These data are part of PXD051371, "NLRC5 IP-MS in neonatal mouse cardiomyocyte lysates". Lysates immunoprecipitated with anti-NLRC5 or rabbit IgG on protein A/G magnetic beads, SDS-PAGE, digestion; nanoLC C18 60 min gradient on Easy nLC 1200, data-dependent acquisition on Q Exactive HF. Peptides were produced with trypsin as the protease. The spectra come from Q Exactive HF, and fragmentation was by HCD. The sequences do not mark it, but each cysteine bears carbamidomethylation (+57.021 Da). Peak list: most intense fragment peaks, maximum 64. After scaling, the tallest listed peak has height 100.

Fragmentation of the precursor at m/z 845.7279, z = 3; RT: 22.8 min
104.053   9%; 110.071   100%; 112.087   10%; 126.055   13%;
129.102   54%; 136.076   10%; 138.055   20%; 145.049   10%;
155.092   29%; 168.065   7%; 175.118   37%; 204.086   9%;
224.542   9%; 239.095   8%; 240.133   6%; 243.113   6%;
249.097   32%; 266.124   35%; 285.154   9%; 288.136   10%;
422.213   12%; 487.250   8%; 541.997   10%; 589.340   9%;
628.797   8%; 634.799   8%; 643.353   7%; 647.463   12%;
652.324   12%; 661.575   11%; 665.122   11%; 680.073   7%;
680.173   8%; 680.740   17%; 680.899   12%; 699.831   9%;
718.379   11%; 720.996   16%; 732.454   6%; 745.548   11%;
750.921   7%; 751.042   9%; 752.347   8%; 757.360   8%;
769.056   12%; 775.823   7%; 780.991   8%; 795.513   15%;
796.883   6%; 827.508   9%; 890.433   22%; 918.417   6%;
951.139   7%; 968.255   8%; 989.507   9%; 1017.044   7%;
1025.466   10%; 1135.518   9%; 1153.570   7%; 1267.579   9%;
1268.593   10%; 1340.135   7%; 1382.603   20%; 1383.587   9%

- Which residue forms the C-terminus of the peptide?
  R, arginine.

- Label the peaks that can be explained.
  175.118,y1
589.340,y5
718.379,y6
890.433,y8
989.507,y9
1267.579,y11
1382.603,y12
1135.518,y21++
757.360,y21+++
266.124,b2
422.213,b4
652.324,b6
1025.466,b10
1153.570,b11
1268.593,b12
634.799,b12++
1383.587,b13
249.097,b2-NH3
285.154,QGV internal
288.136,GVM internal
104.053,immonium M
110.071,immonium H
112.087,immonium R-NH3
136.076,immonium Y

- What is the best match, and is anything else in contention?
  HQGVMVGMGQKDS(+27.99)YVGDEAQSKR (prob. 85%); something else (prob. 15%)